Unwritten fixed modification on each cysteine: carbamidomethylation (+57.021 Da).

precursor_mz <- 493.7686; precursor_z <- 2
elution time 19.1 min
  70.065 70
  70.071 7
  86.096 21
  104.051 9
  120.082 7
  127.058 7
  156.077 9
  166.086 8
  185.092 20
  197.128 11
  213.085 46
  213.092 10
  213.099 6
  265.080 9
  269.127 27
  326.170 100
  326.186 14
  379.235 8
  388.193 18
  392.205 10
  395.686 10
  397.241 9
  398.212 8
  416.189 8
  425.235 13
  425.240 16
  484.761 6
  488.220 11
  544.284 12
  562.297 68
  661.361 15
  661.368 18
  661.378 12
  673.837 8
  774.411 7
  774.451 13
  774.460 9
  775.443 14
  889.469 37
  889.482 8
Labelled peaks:
ion	m/z
imm P	70.07
imm L/I	86.10
imm F	120.08
a2	185.09
int(VP)	197.13
b2	213.09
b3	326.17
b4	425.24
prec-H2O^2	484.76
y5	562.30
y6	661.37
y7	774.45
y8	889.48
Candidate: PDLVPGNFK
Assignment confidence: very strong, 98%
Runners-up: none
Explained intensity: 56%
Neutral mass: 985.523 Da
Cleavage: one end was not made by the enzyme

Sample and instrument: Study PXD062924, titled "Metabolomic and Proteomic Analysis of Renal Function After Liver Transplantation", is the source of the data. Sample from Homo sapiens. Experimental condition: run type: pooled QC; method: iterative MS/MS, 8 µl injection, HSA/immunoglobulin depleted. Protein cleavage by trypsin. Frag. method: CID.